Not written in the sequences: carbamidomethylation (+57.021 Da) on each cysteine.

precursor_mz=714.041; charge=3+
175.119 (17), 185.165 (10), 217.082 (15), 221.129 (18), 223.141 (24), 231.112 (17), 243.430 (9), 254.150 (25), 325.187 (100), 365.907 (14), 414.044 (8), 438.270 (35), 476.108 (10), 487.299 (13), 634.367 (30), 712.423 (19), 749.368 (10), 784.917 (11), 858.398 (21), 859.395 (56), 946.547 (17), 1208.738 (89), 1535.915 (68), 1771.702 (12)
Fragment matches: 175.119 (y1), 487.299 (y5), 634.367 (y6), 784.917 (y14²⁺), 217.082 (b2)
Putative peptide: ESLLEKVFEMGDKFAVAAR (prob. 90%)
Calculated mass: 2139.1034 Da; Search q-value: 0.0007; Protein match: 5-formaminoimidazole-4-carboxamide-1-(Beta)-D-ribofuranosyl 5'-monophosphate ligase (purP2, A0A060HJW3); Protein's organism: Nitrososphaera viennensis; Neutral mass: 2139.101 Da

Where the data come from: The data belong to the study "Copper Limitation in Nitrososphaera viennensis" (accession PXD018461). Source species: Nitrososphaera viennensis EN76. The sample: strain: EN76; material: cells; treatment: copper limitation (TETA chelator); time: 13 days; extract: TRIzol protein extract. The proteins had been digested by trypsin. Instrument of acquisition: Q Exactive Plus. Fragment peaks have been charge-reduced to 1+ wherever their charge could be determined.